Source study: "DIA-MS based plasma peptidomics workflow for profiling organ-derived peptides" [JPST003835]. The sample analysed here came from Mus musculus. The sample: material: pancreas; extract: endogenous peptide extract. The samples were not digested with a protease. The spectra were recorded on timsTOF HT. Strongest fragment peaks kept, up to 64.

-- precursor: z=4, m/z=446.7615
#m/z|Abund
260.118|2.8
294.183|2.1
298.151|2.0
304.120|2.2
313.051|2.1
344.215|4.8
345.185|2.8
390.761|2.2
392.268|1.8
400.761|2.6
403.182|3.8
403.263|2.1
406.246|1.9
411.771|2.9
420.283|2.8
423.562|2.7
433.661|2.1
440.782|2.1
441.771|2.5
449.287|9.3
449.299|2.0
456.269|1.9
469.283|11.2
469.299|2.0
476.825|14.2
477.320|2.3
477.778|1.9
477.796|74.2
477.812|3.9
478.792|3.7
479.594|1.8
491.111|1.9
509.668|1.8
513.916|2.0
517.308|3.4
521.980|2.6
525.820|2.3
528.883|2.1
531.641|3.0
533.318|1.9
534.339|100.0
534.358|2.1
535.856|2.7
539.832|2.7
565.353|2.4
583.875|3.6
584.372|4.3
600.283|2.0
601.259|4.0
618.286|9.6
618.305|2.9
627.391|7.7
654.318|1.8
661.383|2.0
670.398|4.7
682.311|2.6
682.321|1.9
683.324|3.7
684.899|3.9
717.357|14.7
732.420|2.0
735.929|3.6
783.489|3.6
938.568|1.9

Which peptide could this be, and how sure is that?
WKTDSVIGPIRLKRD (secure)

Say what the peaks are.
534.339 y9 2+
477.796 y8 2+
717.357 b6
469.283 y8-NH3 2+
618.286 b5
449.287 y7 2+
627.391 y11 2+
344.215 y5 2+
670.398 y5-NH3
584.372 y10 2+ iso1
601.259 b5-NH3
684.899 y12 2+
403.182 int. TDSV
583.875 y10 2+
783.489 y6-NH3
400.761 y6 2+
525.820 y9-NH3 2+
298.151 b2-NH3
600.283 b5-H2O
456.269 b12 3+
533.318 y14 3+

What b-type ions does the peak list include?
b5, b6 and b12.

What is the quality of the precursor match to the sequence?
That is an error of +3.6 ppm, since the calculated m/z is 446.7599.

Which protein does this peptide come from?
CUB and zona pellucida-like domain-containing protein 1 (Cuzd1, P70412), residues 529 to 543.